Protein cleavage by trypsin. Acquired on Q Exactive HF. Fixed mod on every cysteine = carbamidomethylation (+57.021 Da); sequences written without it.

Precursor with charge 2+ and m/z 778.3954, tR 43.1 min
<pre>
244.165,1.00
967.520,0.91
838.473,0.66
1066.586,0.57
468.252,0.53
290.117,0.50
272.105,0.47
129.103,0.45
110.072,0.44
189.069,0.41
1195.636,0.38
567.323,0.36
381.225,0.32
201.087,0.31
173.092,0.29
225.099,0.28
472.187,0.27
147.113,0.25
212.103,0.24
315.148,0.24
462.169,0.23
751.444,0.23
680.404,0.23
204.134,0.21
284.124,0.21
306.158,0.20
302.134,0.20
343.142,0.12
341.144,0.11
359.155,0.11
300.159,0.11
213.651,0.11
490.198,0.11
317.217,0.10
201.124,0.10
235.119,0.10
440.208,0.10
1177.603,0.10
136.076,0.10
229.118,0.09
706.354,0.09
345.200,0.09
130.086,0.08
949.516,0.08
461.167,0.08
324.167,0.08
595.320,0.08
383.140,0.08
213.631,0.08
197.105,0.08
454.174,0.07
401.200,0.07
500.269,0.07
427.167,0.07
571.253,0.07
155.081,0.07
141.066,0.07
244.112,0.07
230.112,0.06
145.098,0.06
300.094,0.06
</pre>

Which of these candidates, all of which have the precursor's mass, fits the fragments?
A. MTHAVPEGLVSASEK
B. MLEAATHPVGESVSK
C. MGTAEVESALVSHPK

Option C, MGTAEVESALVSHPK. The b and y ion matches total 1 for A, 1 for B and 14 for C.

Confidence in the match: 0.99
Labelled peaks:
110.072,immonium H
129.103,y(1)-H2O
130.086,y(1)-NH3
145.098,internal-TA-CO
147.113,y(1)
155.081,internal-TA-H2O
173.092,internal-TA
189.069,b(2)
197.105,internal-SH-CO
201.087,internal-AE
201.124,internal-EV-CO
212.103,internal-GTA-H2O
225.099,internal-SH
229.118,internal-EV
230.112,internal-GTA
235.119,internal-HP
244.165,y(2)
272.105,b(3)-H2O
284.124,internal-TAE-H2O
290.117,b(3)
302.134,internal-TAE
306.158,internal-VSH-H2O
324.167,internal-VSH
343.142,b(4)-H2O
359.155,internal-GTAE
381.225,y(3)
401.200,internal-TAEV
468.252,y(4)
472.187,b(5)-H2O
490.198,b(5)
567.323,y(5)
571.253,b(6)-H2O
680.404,y(6)
751.444,y(7)
838.473,y(8)
949.516,y(9)-H2O
967.520,y(9)
1066.586,y(10)
1177.603,y(11)-H2O
1195.636,y(11)